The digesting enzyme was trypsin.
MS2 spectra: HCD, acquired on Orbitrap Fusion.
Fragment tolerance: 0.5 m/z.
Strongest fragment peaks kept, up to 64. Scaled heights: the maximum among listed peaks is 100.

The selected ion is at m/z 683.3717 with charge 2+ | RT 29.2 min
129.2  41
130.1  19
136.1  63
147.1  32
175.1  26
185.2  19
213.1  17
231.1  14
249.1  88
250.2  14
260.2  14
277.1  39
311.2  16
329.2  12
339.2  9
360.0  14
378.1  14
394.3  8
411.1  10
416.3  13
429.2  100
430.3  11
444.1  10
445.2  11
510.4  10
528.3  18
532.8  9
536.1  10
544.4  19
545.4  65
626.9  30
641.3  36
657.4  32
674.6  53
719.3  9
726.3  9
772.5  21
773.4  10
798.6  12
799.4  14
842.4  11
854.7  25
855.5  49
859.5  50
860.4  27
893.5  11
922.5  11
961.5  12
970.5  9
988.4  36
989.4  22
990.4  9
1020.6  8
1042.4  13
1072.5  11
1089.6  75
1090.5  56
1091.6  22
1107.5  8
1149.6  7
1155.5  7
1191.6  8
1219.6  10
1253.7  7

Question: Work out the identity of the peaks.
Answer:
m/z 147.1: y1
m/z 260.2: y2
m/z 416.3: y3
m/z 544.4: y4
m/z 657.4: y5
m/z 329.2: y5++
m/z 772.5: y6
m/z 859.5: y7
m/z 988.4: y8
m/z 1089.6: y9
m/z 545.4: y9++
m/z 626.9: y10++
m/z 277.1: b2
m/z 378.1: b3
m/z 1219.6: b10
m/z 970.5: y8-H2O
m/z 1072.5: y9-NH3
m/z 249.1: a2
m/z 1191.6: a10
m/z 674.6: prec-H2O++
m/z 136.1: imm Y
m/z 773.4: y6 iso1
m/z 860.4: y7 iso1
m/z 989.4: y8 iso1
m/z 1090.5: y9 iso1

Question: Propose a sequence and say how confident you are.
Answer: LYTESDLQRLK
Estimated probability: 99%